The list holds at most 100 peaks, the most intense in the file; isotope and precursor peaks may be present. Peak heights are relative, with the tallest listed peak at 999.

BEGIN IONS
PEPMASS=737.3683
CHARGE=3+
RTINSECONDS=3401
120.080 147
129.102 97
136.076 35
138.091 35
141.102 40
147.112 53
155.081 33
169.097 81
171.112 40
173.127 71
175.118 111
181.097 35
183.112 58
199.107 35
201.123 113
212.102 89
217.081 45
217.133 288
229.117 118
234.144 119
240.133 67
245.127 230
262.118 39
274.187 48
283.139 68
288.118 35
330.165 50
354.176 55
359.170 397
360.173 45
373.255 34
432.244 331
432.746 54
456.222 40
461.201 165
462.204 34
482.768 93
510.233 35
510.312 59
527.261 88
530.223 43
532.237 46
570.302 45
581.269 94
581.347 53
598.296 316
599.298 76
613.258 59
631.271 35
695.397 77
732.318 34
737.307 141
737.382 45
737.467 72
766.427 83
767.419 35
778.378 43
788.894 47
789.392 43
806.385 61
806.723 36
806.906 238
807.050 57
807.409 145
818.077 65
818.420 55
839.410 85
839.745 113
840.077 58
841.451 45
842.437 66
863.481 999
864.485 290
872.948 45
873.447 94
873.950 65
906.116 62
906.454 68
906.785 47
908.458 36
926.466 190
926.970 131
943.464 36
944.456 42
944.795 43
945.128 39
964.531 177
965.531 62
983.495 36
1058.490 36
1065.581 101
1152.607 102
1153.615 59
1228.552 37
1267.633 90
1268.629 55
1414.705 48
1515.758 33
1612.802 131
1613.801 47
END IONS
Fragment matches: 175.118 = y1; 274.187 = y2; 373.255 = y3; 510.312 = y4; 581.347 = y5; 695.397 = y6; 766.427 = y7; 863.481 = y8; 432.244 = y8++; 964.531 = y9; 482.768 = y9++; 1065.581 = y10; 1152.607 = y11; 1267.633 = y12; 1414.705 = y13; 1515.758 = y14; 1612.802 = y15; 806.906 = y15++; 926.466 = y18++; 983.495 = y19++; 245.127 = b2; 359.170 = b3; 456.222 = b4; 527.261 = b5; 598.296 = b6; 943.464 = b9; 1058.490 = b10; 510.233 = b5-NH3; 581.269 = b6-NH3; 778.378 = b8-H2O; 1228.552 = b12-H2O; 217.133 = a2; 570.302 = a6; 141.102 = internal-PA-CO; 169.097 = internal-PA; 171.112 = internal-PT-CO; 181.097 = internal-PT-H2O; 199.107 = internal-PT; 212.102 = internal-NP; 240.133 = internal-PAA; 262.118 = internal-FN; 283.139 = internal-NPA; 354.176 = internal-NPAA; 461.201 = internal-PTFD; 120.080 = imm F; 360.173 = b3 M+1; 432.746 = y8++ M+1; 462.204 = internal-PTFD M+1; 599.298 = b6 M+1; 807.409 = y15++ M+1; 864.485 = y8 M+1; 926.970 = y18++ M+1; 965.531 = y9 M+1; 1153.615 = y11 M+1; 1268.629 = y12 M+1; 1613.801 = y15 M+1
Peptide call: PFNPAAPTFDSTTPANAHVVR
Reliability: 99%
Elemental formula: C99H148N28O30; Error: -3.9 ppm; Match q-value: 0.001; Taxon: Nitrososphaera viennensis; Cleavage: one end was not made by the enzyme; Order not fixed by the main ion series: P1-F2

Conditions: The sample comes from Nitrososphaera viennensis EN76. The sample: strain: EN76; material: membrane protein complex (ammonia monooxygenase band); treatment: DSSO cross-linking; medium: freshwater medium with ammonium chloride and pyruvate, continuous culture; extract: DDM membrane extract, BN-PAGE band 7. The protease used was trypsin. Acquisition: HCD on Q Exactive HF.